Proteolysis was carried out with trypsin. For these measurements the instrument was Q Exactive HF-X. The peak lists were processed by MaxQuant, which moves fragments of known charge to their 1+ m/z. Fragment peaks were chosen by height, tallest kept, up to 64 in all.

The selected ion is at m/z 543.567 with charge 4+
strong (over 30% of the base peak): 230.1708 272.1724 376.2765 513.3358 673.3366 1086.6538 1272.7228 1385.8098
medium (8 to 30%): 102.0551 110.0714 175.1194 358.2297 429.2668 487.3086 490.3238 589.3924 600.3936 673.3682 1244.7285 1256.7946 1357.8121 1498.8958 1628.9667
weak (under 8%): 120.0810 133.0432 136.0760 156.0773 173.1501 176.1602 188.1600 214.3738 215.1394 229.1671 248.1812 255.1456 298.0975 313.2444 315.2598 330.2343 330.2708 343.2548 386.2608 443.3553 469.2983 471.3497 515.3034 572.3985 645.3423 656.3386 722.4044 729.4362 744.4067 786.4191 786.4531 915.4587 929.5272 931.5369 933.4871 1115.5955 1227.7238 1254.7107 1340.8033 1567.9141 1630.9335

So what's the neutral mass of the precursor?
2170.239 Da [(m/z − 1.00728) × 4].

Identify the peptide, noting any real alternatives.
(tmt)-QADEIEK(tmt)ILC(cam)HK(tmt) (confidence 99%)

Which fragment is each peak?
102.0551 -> Imm-E; 110.0714 -> Imm-H; 133.0432 -> Imm-C(cam); 230.1708 -> intact tag; 298.0975 -> int(C(cam)H); 330.2343 -> a1; 358.2297 -> b1; 376.2765 -> y1; 429.2668 -> b2; 443.3553 -> int(K(tmt)I-CO); 469.2983 -> int(EK(tmt)-H2O); 471.3497 -> int(K(tmt)I); 487.3086 -> int(EK(tmt)); 513.3358 -> y2; 600.3936 -> int(IEK(tmt)); 645.3423 -> a4; 656.3386 -> y3-NH3; 673.3366 -> b4; 673.3682 -> y3; 729.4362 -> int(EIEK(tmt)); 786.4191 -> b5; 786.4531 -> y4; 915.4587 -> b6; 1244.7285 -> a7; 1254.7107 -> b7-H2O; 1256.7946 -> y6; 1272.7228 -> b7; 1357.8121 -> a8; 1385.8098 -> b8; 1498.8958 -> b9

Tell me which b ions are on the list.
b1, b2, b4, b5, b6, b7, b8 and b9.